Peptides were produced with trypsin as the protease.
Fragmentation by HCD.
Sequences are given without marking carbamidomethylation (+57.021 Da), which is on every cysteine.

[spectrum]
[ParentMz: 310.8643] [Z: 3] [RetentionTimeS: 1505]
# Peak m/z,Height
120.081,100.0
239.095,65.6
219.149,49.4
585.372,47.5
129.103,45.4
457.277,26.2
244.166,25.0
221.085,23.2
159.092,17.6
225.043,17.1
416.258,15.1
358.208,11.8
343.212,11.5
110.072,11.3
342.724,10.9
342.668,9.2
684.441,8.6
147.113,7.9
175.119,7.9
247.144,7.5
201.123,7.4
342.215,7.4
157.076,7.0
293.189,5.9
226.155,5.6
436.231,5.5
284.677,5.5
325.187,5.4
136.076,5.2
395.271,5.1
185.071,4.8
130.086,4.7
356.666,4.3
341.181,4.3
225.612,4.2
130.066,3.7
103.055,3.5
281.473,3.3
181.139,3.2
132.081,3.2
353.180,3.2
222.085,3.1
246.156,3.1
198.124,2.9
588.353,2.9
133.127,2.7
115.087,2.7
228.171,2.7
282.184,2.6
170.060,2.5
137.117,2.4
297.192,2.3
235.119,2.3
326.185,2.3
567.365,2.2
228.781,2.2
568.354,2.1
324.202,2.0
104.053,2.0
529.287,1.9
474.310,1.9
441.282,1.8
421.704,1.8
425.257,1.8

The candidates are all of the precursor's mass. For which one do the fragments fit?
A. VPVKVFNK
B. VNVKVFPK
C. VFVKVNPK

C. b and y ions that find a matching peak: 2 for A, 4 for B and 11 for C.

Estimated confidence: almost certain
Assignments:
y1 147.113
y2 244.166
y3 358.208
y4 457.277
y5 585.372
y5^2+ 293.189
y6 684.441
y6^2+ 342.724
y7^2+ 416.258
b2 247.144
b4 474.310
y1-H2O 129.103
y1-NH3 130.086
y2-H2O 226.155
y3-NH3 341.181
y5-NH3^2+ 284.677
a2 219.149
internal VK 228.171
internal KVN 342.215
internal VKVN 441.282
immonium F 120.081